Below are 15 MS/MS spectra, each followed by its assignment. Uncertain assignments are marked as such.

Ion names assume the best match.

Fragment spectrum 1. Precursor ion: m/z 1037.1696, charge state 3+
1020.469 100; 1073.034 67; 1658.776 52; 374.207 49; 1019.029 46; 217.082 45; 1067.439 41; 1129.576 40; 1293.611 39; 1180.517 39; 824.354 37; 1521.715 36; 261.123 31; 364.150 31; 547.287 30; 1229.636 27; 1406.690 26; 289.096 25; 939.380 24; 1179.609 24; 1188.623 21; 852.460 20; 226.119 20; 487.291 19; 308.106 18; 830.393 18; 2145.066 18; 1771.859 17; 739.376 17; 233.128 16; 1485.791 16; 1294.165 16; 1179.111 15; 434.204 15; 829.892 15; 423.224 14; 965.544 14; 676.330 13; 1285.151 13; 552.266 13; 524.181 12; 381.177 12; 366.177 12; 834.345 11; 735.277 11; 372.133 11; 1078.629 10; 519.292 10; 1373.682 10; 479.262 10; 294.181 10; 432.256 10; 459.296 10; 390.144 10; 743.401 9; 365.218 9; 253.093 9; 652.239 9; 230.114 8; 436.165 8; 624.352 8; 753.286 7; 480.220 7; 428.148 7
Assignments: 480.220 -> y3, 824.354 -> y6, 939.380 -> y7, 1067.439 -> y8, 1180.517 -> y9, 1293.611 -> y10, 1406.690 -> y11, 1521.715 -> y12, 1658.776 -> y13, 829.892 -> y13^2, 1771.859 -> y14, 2145.066 -> y17, 1073.034 -> y17^2, 1129.576 -> y18^2, 1179.111 -> y19^2, 1229.636 -> y20^2, 1373.682 -> y22^2, 217.082 -> b2, 364.150 -> b3, 524.181 -> b4, 652.239 -> b5, 753.286 -> b6, 1285.151 -> y21-17^2, 735.277 -> b6-18, 834.345 -> b7-18, 230.114 -> internal QT, 233.128 -> internal PY-28, 253.093 -> internal HD, 261.123 -> internal PY, 289.096 -> internal C[Carbamidomethyl]Q, 308.106 -> internal FC[Carbamidomethyl], 366.177 -> internal IHD, 372.133 -> internal C[Carbamidomethyl]QT-18, 374.207 -> internal LPY, 390.144 -> internal C[Carbamidomethyl]QT, 436.165 -> internal FC[Carbamidomethyl]Q, 479.262 -> internal LIHD, 487.291 -> internal LPYL, 624.352 -> internal PYLIH, 739.376 -> internal PYLIHD, 830.393 -> y13^2+i, 1179.609 -> y19^2+i
Sequence: TDFC[Carbamidomethyl]QTVLPYLIHDILLQDTNESW[Dioxidation]R
Posterior probability: 85%
Other possibilities: nothing close
Mass error: +0.2 ppm | Bonds covered: 17 of 24 | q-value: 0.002

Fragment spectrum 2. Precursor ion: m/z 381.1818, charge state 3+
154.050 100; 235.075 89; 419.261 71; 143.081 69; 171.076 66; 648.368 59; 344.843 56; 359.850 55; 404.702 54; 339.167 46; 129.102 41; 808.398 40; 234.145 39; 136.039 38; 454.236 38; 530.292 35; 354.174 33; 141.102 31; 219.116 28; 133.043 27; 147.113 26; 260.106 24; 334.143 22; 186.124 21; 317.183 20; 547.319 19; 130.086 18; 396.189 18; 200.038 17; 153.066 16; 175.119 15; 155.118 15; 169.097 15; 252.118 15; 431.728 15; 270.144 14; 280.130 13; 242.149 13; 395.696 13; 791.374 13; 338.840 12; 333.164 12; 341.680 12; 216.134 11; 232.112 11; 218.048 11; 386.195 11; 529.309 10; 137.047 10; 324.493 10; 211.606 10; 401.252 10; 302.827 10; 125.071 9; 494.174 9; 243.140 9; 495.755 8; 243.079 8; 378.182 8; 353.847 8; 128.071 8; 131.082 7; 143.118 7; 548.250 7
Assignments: 147.113 -> y1, 234.145 -> y2, 419.261 -> y3, 547.319 -> y4, 648.368 -> y5, 808.398 -> y6, 404.702 -> y6^2, 454.236 -> y7^2, 235.075 -> b2, 334.143 -> b3, 494.174 -> b4, 129.102 -> y1-18, 130.086 -> y1-17, 216.134 -> y2-18, 401.252 -> y3-18, 529.309 -> y4-18, 530.292 -> y4-17, 791.374 -> y6-17, 395.696 -> y6-18^2, 396.189 -> y6-17^2, 171.076 -> b2-64, 270.144 -> b3-64, 359.850 -> precursor-64^3, 133.043 -> imm. C(cam)
Sequence: SM[Oxidation]VC[Carbamidomethyl]TQK[Carbamidomethyl]SK
Posterior probability: 90%
Other possibilities: nothing close
Mass error: -2.8 ppm | Bonds covered: 7 of 8 | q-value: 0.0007

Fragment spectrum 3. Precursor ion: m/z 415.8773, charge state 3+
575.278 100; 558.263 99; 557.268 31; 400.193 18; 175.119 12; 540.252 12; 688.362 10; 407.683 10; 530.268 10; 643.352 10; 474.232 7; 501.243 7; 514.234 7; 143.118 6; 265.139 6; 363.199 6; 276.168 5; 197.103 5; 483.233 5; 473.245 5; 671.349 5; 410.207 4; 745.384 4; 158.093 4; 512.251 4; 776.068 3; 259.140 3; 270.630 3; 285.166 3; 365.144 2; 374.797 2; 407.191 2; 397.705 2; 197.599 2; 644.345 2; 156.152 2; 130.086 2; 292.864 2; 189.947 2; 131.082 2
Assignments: 175.119 -> y1, 276.168 -> y2, 363.199 -> y3, 575.278 -> y5, 688.362 -> y6, 745.384 -> y7, 285.166 -> b3, 400.193 -> b4, 501.243 -> b5, 558.263 -> b6, 671.349 -> b7, 158.093 -> y1-17, 259.140 -> y2-17, 557.268 -> y5-18, 197.103 -> b2-17, 483.233 -> b5-18, 540.252 -> b6-18, 270.630 -> b6-18^2, 473.245 -> a5, 530.268 -> a6, 643.352 -> a7, 410.207 -> precursor-17^3
Sequence: GRADTGLE[Dehydrated]TSTR
Posterior probability: 45%
Other possibilities: GRADTGLET[Dehydrated]STR, probability 40%
The doubt is over which residue is modified.

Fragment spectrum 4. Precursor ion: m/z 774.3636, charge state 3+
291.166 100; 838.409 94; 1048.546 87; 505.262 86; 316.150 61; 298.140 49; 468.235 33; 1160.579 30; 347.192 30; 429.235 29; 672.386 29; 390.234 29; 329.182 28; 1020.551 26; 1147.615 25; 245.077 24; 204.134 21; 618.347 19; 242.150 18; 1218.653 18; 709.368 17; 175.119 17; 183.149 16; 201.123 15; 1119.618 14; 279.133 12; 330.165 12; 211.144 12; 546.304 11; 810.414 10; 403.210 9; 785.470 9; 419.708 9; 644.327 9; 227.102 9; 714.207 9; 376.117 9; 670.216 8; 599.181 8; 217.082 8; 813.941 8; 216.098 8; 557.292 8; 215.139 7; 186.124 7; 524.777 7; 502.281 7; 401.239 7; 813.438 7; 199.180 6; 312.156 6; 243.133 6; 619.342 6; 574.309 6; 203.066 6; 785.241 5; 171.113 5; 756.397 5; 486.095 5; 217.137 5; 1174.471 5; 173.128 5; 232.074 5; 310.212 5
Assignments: 204.134 -> y2, 291.166 -> y3, 390.234 -> y4, 505.262 -> y5, 618.347 -> y6, 1174.471 -> y11, 546.304 -> b4, 709.368 -> b5, 838.409 -> b6, 419.708 -> b6^2, 468.235 -> b7^2, 1048.546 -> b8, 524.777 -> b8^2, 1147.615 -> b9, 574.309 -> b9^2, 1218.653 -> b10, 186.124 -> y2-18, 810.414 -> a6, 1020.551 -> a8, 1119.618 -> a9, 171.113 -> internal VA, 183.149 -> internal PL-28, 211.144 -> internal PL, 215.139 -> internal IE-28, 227.102 -> internal EP, 232.074 -> internal AC[Carbamidomethyl], 243.133 -> internal IE, 310.212 -> internal PLV, 486.095 -> internal C[Carbamidomethyl]SSC[Trioxidation]
Sequence: FRIEYEPLVAC[Carbamidomethyl]SSC[Trioxidation]LDVSGK
Posterior probability: 85%
Other possibilities: nothing close
Mass error: -1.1 ppm | Bonds covered: 12 of 19 | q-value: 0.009

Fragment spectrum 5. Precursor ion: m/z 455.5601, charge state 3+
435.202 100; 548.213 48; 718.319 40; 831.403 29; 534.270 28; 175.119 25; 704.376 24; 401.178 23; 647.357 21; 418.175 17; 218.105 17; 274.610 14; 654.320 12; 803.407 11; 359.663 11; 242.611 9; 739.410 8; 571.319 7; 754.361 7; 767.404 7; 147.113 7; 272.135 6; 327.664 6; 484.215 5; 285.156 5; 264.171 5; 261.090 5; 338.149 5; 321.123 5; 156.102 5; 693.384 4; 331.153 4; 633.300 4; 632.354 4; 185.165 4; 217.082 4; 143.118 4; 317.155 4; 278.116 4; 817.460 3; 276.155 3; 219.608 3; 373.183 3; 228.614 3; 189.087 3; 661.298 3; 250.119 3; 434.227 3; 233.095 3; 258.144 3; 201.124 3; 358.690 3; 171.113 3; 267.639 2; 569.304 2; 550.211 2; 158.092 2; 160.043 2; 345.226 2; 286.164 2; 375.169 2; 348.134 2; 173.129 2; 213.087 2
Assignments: 175.119 -> y1, 338.149 -> y2, 435.202 -> y3, 218.105 -> y3^2, 534.270 -> y4, 267.639 -> y4^2, 647.357 -> y5, 704.376 -> y6, 817.460 -> y7, 272.135 -> b2, 401.178 -> b3, 548.213 -> b4, 274.610 -> b4^2, 661.298 -> b5, 331.153 -> b5^2, 718.319 -> b6, 359.663 -> b6^2, 831.403 -> b7, 158.092 -> y1-17, 321.123 -> y2-17, 418.175 -> y3-17, 484.215 -> b4-64, 654.320 -> b6-64, 767.404 -> b7-64, 373.183 -> a3, 633.300 -> a5, 803.407 -> a7, 434.227 -> precursor-64^3, 143.118 -> internal LG-28, 171.113 -> internal LG, 233.095 -> internal PM[Dioxidation]-28, 261.090 -> internal PM[Dioxidation]
Sequence: RDEM[Oxidation]LGLVPM[Dioxidation]R
Posterior probability: 90%
Other possibilities: nothing close
Mass error: -0.2 ppm | Bonds covered: 9 of 10 | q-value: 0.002

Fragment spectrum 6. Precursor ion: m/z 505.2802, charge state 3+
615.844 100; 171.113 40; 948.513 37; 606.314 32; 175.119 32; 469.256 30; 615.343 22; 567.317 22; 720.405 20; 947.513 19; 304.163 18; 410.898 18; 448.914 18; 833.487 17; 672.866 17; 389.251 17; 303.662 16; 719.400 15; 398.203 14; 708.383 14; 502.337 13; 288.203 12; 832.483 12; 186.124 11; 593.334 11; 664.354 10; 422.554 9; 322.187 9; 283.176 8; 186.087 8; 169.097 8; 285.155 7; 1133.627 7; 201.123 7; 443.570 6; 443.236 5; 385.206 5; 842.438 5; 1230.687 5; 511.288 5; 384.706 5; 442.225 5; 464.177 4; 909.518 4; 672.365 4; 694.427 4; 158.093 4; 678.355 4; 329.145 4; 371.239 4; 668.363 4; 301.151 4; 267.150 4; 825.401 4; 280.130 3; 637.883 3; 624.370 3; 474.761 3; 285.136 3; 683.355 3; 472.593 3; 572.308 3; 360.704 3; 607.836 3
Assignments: 175.119 -> y1, 322.187 -> y2, 469.256 -> y3, 606.314 -> y4, 303.662 -> y4^2, 719.400 -> y5, 832.483 -> y6, 947.513 -> y7, 615.343 -> y9^2, 672.365 -> y10^2, 171.113 -> b2, 285.155 -> b3, 158.093 -> y1-17, 398.203 -> internal PK[Carbamidomethyl]D, 511.288 -> internal PK[Carbamidomethyl]DI, 624.370 -> internal PK[Carbamidomethyl]DII
Sequence: VANPK[Carbamidomethyl]DIIHFFR
Posterior probability: 75%
Other possibilities: nothing close

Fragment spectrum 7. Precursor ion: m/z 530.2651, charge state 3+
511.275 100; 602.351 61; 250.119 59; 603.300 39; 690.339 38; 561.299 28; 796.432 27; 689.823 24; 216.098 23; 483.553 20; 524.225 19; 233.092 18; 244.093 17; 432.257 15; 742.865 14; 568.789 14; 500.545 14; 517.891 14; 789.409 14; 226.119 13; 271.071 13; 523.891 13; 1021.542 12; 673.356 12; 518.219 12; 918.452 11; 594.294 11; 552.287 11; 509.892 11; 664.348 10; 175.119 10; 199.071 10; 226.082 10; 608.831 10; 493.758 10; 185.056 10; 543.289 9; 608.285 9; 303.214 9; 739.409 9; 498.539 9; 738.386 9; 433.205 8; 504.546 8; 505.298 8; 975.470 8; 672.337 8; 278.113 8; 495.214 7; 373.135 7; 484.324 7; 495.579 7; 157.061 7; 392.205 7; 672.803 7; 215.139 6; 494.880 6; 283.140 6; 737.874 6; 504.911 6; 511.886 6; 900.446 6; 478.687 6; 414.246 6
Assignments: 303.214 -> y2, 432.257 -> y3, 561.299 -> y4, 690.339 -> y5, 789.409 -> y6, 918.452 -> y7, 552.287 -> y8^2, 608.831 -> y9^2, 673.356 -> y10^2, 737.874 -> y11^2, 244.093 -> b2, 373.135 -> b3, 414.246 -> y3-18, 543.289 -> y4-18, 672.337 -> y5-18, 900.446 -> y7-18, 664.348 -> y10-18^2, 226.082 -> b2-18, 216.098 -> a2
Sequence: NEELK[Carbamidomethyl]EVEEERK
Posterior probability: 75%
Other possibilities: nothing close

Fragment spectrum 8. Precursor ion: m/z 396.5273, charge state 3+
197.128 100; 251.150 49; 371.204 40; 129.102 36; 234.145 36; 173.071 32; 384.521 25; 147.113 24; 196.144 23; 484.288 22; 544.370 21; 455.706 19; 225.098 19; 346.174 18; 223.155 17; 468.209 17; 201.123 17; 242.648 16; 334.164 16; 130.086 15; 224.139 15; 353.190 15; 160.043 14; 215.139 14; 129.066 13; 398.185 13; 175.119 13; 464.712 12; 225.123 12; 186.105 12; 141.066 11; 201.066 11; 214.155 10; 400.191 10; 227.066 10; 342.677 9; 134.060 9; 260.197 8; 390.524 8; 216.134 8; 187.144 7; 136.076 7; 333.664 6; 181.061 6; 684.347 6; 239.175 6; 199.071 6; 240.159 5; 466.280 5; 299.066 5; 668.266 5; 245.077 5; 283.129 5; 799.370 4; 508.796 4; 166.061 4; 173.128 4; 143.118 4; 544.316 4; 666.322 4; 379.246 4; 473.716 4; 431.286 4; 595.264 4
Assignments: 147.113 -> y1, 234.145 -> y2, 371.204 -> y3, 186.105 -> y3^2, 484.288 -> y4, 242.648 -> y4^2, 473.716 -> y7^2, 129.102 -> y1-18, 130.086 -> y1-17, 216.134 -> y2-18, 353.190 -> y3-18, 466.280 -> y4-18, 684.347 -> y5-18, 342.677 -> y5-18^2, 400.191 -> y6-18^2, 464.712 -> y7-18^2, 224.139 -> b2-18, 225.123 -> b2-17, 468.209 -> b4-18, 799.370 -> b6-18, 214.155 -> a2, 390.524 -> precursor-18^3
Sequence: QLEDW[Dioxidation]LHSK
Posterior probability: 90%
Other possibilities: nothing close
Mass error: -1.5 ppm | Bonds covered: 5 of 8 | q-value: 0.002

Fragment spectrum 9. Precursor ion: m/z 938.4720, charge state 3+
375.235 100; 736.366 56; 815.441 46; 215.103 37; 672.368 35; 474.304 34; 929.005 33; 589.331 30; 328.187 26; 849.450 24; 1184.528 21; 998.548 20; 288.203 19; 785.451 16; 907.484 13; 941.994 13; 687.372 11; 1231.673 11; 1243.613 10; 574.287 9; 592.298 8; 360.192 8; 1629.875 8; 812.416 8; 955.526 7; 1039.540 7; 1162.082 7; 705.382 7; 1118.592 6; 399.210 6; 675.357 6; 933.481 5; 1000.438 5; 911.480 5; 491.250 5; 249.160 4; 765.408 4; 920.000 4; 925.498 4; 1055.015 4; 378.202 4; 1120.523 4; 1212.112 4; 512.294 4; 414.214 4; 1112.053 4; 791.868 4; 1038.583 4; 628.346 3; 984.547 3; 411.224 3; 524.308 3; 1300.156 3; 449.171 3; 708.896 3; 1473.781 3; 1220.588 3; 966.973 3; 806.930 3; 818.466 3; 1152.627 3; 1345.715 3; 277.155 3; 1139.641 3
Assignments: 288.203 -> y2, 375.235 -> y3, 474.304 -> y4, 589.331 -> y5, 736.366 -> y6, 849.450 -> y7, 1000.438 -> y8, 1184.528 -> y10, 791.868 -> y13^2, 1055.015 -> y17^2, 1162.082 -> y19^2, 1243.613 -> y20^2, 1300.156 -> y21^2, 215.103 -> b2, 328.187 -> b3, 491.250 -> b4, 592.298 -> b5, 705.382 -> b6, 818.466 -> b7, 955.526 -> b8, 1118.592 -> b9, 1231.673 -> b10, 1345.715 -> b11, 1473.781 -> b12, 1629.875 -> b13, 815.441 -> b13^2, 907.484 -> b15^2, 672.368 -> y6-64, 785.451 -> y7-64, 574.287 -> b5-18, 687.372 -> b6-18, 806.930 -> b13-17^2, 249.160 -> internal IY-28, 277.155 -> internal IY, 360.192 -> internal IYT-18, 378.202 -> internal IYT, 399.210 -> internal NQR, 414.214 -> internal IHY, 449.171 -> internal PSC[Trioxidation]I, 512.294 -> internal INQR
Sequence: DVIYTLIHYINQRPSC[Trioxidation]IM[Oxidation]DVSLR
Posterior probability: 90%
Other possibilities: nothing close
Mass error: +1.9 ppm | Bonds covered: 19 of 22 | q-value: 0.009

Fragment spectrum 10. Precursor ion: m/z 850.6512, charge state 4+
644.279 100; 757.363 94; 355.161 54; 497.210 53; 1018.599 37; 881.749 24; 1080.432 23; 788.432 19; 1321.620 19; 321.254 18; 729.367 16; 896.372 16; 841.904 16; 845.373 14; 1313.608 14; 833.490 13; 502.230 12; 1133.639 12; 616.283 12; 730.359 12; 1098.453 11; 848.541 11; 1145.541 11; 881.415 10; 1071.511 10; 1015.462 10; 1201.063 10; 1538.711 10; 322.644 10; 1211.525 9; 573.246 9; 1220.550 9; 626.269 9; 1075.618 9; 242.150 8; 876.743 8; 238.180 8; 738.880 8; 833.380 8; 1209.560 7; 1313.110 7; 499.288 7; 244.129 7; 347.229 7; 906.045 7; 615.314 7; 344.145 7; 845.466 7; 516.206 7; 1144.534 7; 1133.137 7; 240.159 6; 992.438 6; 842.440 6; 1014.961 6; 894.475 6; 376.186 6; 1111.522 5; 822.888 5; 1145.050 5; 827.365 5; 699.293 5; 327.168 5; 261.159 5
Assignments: 573.246 -> y4, 896.372 -> y7, 1098.453 -> y8, 1211.525 -> y9, 1538.711 -> y12, 1014.961 -> y16^2, 1071.511 -> y17^2, 1145.050 -> y18^2, 881.749 -> y21^3, 497.210 -> b5, 644.279 -> b6, 322.644 -> b6^2, 757.363 -> b7, 1111.522 -> b10, 1080.432 -> y8-18, 1313.110 -> y21-18^2, 1313.608 -> y21-17^2, 626.269 -> b6-18, 616.283 -> a6, 729.367 -> a7, 261.159 -> internal FI, 344.145 -> internal LDD, 355.161 -> internal PEQ, 376.186 -> internal FLD, 502.230 -> internal PEQF, 615.314 -> internal PEQFL, 1015.462 -> y16^2+i
Sequence: HGSTNFIPEQFLDDFIDLVIW[Oxidation]GHEHEC[Carbamidomethyl]K
Posterior probability: 40%
Other possibilities: nothing close

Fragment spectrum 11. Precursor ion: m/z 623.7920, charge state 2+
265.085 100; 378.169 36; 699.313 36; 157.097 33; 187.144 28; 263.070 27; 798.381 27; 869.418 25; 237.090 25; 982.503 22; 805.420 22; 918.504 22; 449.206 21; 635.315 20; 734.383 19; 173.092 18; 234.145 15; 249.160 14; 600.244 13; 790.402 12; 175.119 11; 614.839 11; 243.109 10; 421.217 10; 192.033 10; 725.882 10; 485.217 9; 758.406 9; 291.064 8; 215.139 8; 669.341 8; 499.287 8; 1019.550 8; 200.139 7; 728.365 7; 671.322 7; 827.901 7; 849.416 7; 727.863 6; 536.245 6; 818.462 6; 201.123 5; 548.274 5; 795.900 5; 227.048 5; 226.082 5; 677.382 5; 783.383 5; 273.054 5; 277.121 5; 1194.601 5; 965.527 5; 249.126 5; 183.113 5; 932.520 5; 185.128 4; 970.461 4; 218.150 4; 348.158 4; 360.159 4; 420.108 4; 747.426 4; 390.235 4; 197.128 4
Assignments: 175.119 -> y1, 485.217 -> y3, 600.244 -> y4, 699.313 -> y5, 798.381 -> y6, 869.418 -> y7, 982.503 -> y8, 265.085 -> b2, 378.169 -> b3, 449.206 -> b4, 548.274 -> b5, 421.217 -> y3-64, 536.245 -> y4-64, 635.315 -> y5-64, 734.383 -> y6-64, 805.420 -> y7-64, 918.504 -> y8-64, 360.159 -> b3-18, 237.090 -> a2, 185.128 -> internal LA, 249.126 -> internal M[Dioxidation]L-28, 277.121 -> internal M[Dioxidation]L, 348.158 -> internal M[Dioxidation]LA
Sequence: TM[Dioxidation]LAVVDYM[Oxidation]R
Posterior probability: 90%
Other possibilities: nothing close
Mass error: -3.1 ppm | Bonds covered: 7 of 9 | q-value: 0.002

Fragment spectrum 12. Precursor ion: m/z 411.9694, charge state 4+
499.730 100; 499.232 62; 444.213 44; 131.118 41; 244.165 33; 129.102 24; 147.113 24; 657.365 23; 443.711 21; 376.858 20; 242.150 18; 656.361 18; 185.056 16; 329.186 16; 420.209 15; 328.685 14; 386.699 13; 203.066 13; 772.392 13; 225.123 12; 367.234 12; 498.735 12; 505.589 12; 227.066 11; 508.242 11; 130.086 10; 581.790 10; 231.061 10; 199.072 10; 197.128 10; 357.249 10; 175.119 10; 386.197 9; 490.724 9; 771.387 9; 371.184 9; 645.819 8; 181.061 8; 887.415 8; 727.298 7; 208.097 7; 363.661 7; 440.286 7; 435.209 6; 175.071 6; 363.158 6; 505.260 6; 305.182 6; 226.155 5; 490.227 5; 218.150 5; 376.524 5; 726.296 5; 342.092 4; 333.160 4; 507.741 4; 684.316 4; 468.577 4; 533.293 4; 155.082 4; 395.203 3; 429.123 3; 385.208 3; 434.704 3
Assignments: 175.119 -> y1, 581.790 -> y9^2, 645.819 -> y10^2, 468.577 -> y11^3, 242.150 -> b2, 225.123 -> b2-17
Sequence: LQLQADRHQ[Deamidated]EHIR
Posterior probability: 45%
Other possibilities: nothing close

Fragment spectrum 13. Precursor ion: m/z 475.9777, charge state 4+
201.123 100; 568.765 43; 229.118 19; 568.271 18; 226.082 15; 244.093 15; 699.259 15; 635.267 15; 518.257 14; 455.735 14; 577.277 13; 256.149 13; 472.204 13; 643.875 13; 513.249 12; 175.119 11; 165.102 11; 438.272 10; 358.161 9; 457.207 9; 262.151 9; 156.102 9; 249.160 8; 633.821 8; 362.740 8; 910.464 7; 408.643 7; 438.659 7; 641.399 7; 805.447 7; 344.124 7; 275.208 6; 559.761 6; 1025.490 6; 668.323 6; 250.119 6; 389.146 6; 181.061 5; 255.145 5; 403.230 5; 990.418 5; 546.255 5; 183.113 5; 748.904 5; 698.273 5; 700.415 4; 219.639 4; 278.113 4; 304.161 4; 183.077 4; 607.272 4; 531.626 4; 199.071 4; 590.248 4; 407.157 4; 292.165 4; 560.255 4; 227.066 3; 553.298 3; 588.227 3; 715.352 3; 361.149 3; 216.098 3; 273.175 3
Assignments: 275.208 -> y2, 438.272 -> y3, 219.639 -> y3^2, 553.298 -> y4, 668.323 -> y5, 910.464 -> y7, 455.735 -> y7^2, 304.161 -> y7^3, 1025.490 -> y8, 513.249 -> y8^2, 577.277 -> y9^2, 633.821 -> y10^2, 715.352 -> y11^2, 229.118 -> b2, 358.161 -> b3, 472.204 -> b4, 635.267 -> b5, 568.271 -> y9-18^2, 568.765 -> y9-17^2, 201.123 -> a2, 607.272 -> a5, 216.098 -> internal EN-28, 226.082 -> internal EN-18, 244.093 -> internal EN, 250.119 -> internal NY-28, 278.113 -> internal NY, 292.165 -> internal YK, 389.146 -> internal ENY-18, 407.157 -> internal ENY
Sequence: DIENYIQDGK[Carbamidomethyl]DDYKK
Posterior probability: 75%
Other possibilities: nothing close

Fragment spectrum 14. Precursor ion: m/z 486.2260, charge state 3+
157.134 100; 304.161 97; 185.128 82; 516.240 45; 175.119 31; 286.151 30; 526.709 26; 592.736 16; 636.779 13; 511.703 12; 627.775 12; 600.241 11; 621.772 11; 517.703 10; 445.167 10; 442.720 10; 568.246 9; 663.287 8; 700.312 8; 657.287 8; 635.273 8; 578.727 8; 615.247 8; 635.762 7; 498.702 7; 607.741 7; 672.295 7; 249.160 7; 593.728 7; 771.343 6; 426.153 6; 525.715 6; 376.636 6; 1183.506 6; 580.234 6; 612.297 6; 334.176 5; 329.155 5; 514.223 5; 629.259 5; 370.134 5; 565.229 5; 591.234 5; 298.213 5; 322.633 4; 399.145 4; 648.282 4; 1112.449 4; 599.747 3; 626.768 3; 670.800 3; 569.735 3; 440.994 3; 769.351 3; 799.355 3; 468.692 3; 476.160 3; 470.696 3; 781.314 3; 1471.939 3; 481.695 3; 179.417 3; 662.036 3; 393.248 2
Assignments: 175.119 -> y1, 304.161 -> y2, 498.702 -> y9^2, 580.234 -> y10^2, 636.779 -> y11^2, 672.295 -> y12^2, 185.128 -> b2, 298.213 -> b3, 286.151 -> y2-18, 627.775 -> y11-18^2, 663.287 -> y12-18^2, 157.134 -> a2, 334.176 -> internal LYG
Sequence: IALYGLGSIPDER + an iron(III) ion in place of three protons (+52.911 Da) (site open)
Posterior probability: 90%
Other possibilities: nothing close

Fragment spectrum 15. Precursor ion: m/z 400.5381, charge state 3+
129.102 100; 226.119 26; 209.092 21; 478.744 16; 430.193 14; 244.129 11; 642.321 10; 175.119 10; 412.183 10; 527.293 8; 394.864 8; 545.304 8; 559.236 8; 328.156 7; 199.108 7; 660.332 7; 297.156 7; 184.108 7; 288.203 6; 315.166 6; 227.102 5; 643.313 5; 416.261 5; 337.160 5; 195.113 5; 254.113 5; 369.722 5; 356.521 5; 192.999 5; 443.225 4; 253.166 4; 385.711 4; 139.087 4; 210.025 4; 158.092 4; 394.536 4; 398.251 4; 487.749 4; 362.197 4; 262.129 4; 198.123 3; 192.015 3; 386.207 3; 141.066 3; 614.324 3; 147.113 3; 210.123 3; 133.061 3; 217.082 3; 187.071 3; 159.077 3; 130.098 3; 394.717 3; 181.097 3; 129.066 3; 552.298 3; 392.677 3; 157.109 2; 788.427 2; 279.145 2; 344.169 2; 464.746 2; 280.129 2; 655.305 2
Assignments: 175.119 -> y1, 288.203 -> y2, 416.261 -> y3, 545.304 -> y4, 660.332 -> y5, 788.427 -> y6, 394.717 -> y6^2, 443.225 -> y7^2, 478.744 -> y8^2, 362.197 -> y9^3, 244.129 -> b2, 315.166 -> b3, 412.183 -> b4, 655.305 -> b6, 328.156 -> b6^2, 392.677 -> b7^2, 157.109 -> y1-18, 158.092 -> y1-17, 398.251 -> y3-18, 527.293 -> y4-18, 642.321 -> y5-18, 385.711 -> y6-18^2, 386.207 -> y6-17^2, 226.119 -> b2-18, 227.102 -> b2-17, 297.156 -> b3-18, 262.129 -> b5-17^2, 394.536 -> precursor-18^3, 394.864 -> precursor-17^3
Sequence: DKAD[Dehydrated]KDEQIR
Posterior probability: 70%
Other possibilities: DKADKD[Dehydrated]EQIR, probability 10%
The doubt is over which residue is modified.

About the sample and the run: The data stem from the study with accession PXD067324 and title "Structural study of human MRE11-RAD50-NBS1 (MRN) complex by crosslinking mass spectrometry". In terms of species, the sample is from Homo sapiens. The enzyme used for digestion was trypsin. The instrument was Orbitrap Exploris 480. The peak lists were processed by MaxQuant, which moves fragments of known charge to their 1+ m/z.